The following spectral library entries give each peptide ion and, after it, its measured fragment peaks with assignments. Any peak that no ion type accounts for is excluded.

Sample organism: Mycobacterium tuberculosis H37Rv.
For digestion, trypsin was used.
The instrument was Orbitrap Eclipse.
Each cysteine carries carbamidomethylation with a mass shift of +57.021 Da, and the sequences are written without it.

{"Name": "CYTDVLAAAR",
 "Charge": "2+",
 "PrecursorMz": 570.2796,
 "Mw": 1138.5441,
 "data": {"133.043": [8, "a(1)"], "136.075": [23, "imm Y"], "175.118": [13, "y(1)"], "246.156": [5, "y(2)"], "265.119": [7, "YT internal"], "296.106": [81, "a(2)"], "316.148": [4, "TDV internal"], "317.192": [5, "y(3)"], "324.102": [12, "b(2)"], "388.231": [22, "y(4)"], "425.149": [7, "b(3)"], "501.315": [35, "y(5)"], "540.175": [6, "b(4)"], "561.277": [8, "prec-H2O^2"], "561.776": [8, "prec-H2O^2 13C"], "600.382": [29, "y(6)"], "715.410": [35, "y(7)"], "816.458": [100, "y(8)"], "979.518": [10, "y(9)"]}}
Reliability: 0.99